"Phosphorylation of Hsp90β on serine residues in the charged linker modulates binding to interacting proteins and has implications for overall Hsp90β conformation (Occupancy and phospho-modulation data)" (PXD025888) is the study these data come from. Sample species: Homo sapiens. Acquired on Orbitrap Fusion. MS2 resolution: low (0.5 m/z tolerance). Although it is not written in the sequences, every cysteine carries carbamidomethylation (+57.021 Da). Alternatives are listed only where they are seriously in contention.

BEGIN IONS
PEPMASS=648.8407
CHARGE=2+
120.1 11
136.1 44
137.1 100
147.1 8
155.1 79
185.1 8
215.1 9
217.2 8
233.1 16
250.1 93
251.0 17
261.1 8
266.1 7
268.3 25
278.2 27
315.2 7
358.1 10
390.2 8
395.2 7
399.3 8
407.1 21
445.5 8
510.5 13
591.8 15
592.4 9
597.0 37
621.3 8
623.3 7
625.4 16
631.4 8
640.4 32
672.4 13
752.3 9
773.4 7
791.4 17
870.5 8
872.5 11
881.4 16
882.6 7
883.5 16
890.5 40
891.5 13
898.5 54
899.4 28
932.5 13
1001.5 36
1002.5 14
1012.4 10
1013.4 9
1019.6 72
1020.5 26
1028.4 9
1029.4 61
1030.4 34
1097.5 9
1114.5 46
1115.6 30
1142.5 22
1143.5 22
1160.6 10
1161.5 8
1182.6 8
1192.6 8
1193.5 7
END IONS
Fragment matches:
ion	m/z
immonium Y	136.1
y1-18	137.1
y1	155.1
a2	250.1
b2-17	261.1
y2	268.3
b2	278.2
b3-17	390.2
y3	399.3
b3	407.1
y8^2	510.5
y9^2	591.8
y5	625.4
b5	672.4
b6-17	752.3
y6-18	773.4
y6	791.4
a7	870.5
y7-18	872.5
b7-17	881.4
b7-17 M+1	882.6
y7	890.5
y7 M+1	891.5
b7	898.5
b7 M+1	899.4
b8-17	1012.4
y8	1019.6
y8 M+1	1020.5
b8	1029.4
b8 M+1	1030.4
b9	1142.5
y9	1182.6
Putative peptide: NYEVR(+10)PEMLK(+8)
Confidence: 0.99
Other contenders: -
Elemental formula: C44[13C]12H91N9[15N]6O17S
Precursor error: +0.4 ppm
Species: Homo sapiens